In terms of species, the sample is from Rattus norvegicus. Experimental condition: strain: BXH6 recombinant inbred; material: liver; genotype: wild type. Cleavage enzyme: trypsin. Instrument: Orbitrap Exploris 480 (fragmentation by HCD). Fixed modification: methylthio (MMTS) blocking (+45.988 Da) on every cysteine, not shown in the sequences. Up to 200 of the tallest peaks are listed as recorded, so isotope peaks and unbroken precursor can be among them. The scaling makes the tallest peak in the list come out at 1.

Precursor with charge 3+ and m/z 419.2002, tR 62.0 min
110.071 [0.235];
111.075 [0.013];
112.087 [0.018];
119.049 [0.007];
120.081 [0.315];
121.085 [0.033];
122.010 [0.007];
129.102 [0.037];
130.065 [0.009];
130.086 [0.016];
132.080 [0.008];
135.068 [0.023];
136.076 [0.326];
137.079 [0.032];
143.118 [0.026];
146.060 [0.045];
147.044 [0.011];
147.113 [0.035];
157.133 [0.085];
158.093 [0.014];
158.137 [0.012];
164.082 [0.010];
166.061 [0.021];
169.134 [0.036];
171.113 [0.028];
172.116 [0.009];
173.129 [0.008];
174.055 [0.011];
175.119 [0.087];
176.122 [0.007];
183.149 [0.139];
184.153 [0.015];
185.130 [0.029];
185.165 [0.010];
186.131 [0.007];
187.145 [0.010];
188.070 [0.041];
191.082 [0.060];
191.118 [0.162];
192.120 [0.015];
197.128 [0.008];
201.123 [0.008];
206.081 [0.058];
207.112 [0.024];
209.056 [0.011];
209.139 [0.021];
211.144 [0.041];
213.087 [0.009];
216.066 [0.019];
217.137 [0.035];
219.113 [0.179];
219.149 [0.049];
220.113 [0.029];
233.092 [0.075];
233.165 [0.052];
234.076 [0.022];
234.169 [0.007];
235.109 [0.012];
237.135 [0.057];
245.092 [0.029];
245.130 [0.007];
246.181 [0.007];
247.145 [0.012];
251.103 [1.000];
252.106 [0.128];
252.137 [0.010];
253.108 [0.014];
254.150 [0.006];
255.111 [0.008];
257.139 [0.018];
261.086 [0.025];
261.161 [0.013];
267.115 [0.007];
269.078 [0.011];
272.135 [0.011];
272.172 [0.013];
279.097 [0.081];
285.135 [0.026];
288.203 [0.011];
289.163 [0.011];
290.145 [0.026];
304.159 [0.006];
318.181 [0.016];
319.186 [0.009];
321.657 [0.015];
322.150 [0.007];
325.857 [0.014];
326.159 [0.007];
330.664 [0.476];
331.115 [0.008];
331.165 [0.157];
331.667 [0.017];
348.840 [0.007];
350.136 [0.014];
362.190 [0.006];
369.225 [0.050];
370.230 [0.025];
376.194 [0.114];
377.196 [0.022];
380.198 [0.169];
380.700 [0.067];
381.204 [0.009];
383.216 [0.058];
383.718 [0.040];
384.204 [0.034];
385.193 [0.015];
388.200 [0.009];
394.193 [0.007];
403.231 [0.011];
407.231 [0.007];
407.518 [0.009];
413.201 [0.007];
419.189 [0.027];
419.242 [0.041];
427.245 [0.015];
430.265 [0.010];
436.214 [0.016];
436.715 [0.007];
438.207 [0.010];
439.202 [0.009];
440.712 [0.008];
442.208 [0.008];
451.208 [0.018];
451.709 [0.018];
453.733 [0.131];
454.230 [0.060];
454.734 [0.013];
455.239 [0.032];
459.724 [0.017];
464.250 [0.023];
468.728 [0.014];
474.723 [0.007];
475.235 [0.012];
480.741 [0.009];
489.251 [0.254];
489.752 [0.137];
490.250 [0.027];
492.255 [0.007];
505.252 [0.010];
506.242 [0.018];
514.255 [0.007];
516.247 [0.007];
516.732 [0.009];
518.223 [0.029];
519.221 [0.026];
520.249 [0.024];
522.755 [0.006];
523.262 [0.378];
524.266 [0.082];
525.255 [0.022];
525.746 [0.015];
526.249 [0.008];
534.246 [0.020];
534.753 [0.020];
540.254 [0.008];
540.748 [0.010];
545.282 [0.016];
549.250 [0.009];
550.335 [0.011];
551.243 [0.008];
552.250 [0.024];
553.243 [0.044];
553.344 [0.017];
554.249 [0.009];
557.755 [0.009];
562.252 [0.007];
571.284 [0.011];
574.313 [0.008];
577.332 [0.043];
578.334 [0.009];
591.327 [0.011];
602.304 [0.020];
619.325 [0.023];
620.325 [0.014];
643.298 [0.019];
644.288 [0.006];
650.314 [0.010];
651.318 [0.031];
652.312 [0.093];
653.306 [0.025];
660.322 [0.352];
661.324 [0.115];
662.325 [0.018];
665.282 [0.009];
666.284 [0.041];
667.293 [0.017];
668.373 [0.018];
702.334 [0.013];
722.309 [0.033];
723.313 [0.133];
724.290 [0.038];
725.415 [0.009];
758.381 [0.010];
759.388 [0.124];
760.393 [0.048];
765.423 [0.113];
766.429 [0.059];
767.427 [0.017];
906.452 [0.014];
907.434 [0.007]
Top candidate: DYAFVHFSNR
Probability correct: 99%
Other possibilities: n/a
Modifications: none
Precursor mass error: +0.5 ppm
Cleavages seen: 8 of 9
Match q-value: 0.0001
Measured neutral mass: 1254.579 Da
Annotation:
m/z 175.119: y1
m/z 289.163: y2
m/z 376.194: y3
m/z 523.262: y4
m/z 660.322: y5
m/z 330.664: y5++
m/z 759.388: y6
m/z 380.198: y6++
m/z 906.452: y7
m/z 453.733: y7++
m/z 489.251: y8++
m/z 279.097: b2
m/z 350.136: b3
m/z 158.093: y1-NH3
m/z 272.135: y2-NH3
m/z 505.252: y4-H2O
m/z 643.298: y5-NH3
m/z 321.657: y5-H2O++
m/z 322.150: y5-NH3++
m/z 480.741: y8-NH3++
m/z 261.086: b2-H2O
m/z 251.103: a2
m/z 413.201: p-H2O+++
m/z 191.118: AF-CO internal
m/z 207.112: YA-CO internal
m/z 209.139: VH-CO internal
m/z 219.113: AF internal
m/z 219.149: FV-CO internal
m/z 235.109: YA internal
m/z 237.135: VH internal
m/z 247.145: FV internal
m/z 257.139: HF-CO internal
m/z 285.135: HF internal
m/z 384.204: FVH internal
m/z 455.239: AFVH internal
m/z 110.071: immonium H
m/z 112.087: immonium R-NH3
m/z 120.081: immonium F
m/z 136.076: immonium Y
m/z 111.075: immonium H isotope
m/z 121.085: immonium F isotope
m/z 137.079: immonium Y isotope
m/z 176.122: y1 isotope
m/z 192.120: AF-CO internal isotope
m/z 252.106: a2 isotope
m/z 253.108: a2 2nd isotope
m/z 331.165: y5++ isotope
m/z 331.667: y5++ 2nd isotope
m/z 377.196: y3 isotope
m/z 380.700: y6++ isotope
m/z 381.204: y6++ 2nd isotope
m/z 489.752: y8++ isotope
m/z 490.250: y8++ 2nd isotope
m/z 524.266: y4 isotope
m/z 661.324: y5 isotope
m/z 662.325: y5 2nd isotope
m/z 760.393: y6 isotope
Likely interfering peptide: IGFCPPR (2+), giving b2 171.113, y2 272.172, b3 318.181, y3 369.225, y4 518.223, y6 722.309